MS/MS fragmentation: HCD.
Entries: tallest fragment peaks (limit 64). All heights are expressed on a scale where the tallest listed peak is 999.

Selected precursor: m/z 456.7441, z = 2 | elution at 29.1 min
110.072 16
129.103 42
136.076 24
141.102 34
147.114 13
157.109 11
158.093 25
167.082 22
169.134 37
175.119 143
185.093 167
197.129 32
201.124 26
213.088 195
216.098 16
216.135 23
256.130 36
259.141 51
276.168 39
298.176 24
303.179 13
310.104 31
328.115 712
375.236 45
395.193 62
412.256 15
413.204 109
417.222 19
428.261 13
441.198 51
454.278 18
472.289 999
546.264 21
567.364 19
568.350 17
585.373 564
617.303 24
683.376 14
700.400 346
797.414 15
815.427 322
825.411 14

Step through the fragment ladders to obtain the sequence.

Precursor neutral mass is 911.474 Da (m/z 456.7441, charge state 2+).

Stepping through the y ions from the C-terminus, beginning from water plus a proton (19.018):
y1 175.119: +156.101 = R
y2 276.168: +101.049 = T
y3 375.236: +99.068 = V
y4 472.289: +97.053 = P
y5 585.373: +113.084 = L/I
y6 700.400: +115.027 = D
y7 815.427: +115.027 = D
Between the last y ion and the whole peptide (MH+): 97.05 = P

b series read N-terminus first; origin at a proton (1.007):
b2 213.088: +212.081 = a mass that would fit D + P
b3 328.115: +115.027 = D
b4 441.198: +113.083 = L/I

The peptide comes out as PDDLPVTR, calculated mass 911.471 Da. The steps do not tell L from I, so the letters chosen there are not shown by the ladders.

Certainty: 0.99
Peak identities: 157.11 = y1-H2O | 158.09 = y1-NH3 | 169.13 = internal-PV-CO | 175.12 = y1 | 185.09 = a2 | 197.13 = internal-PV | 201.12 = internal-VT | 213.09 = b2 | 259.14 = y2-NH3 | 276.17 = y2 | 298.18 = internal-PVT | 310.10 = b3-H2O | 328.12 = b3 | 375.24 = y3 | 413.20 = a4 | 441.20 = b4 | 454.28 = y4-H2O | 472.29 = y4 | 567.36 = y5-H2O | 568.35 = y5-NH3 | 585.37 = y5 | 683.38 = y6-NH3 | 700.40 = y6 | 797.41 = y7-H2O | 815.43 = y7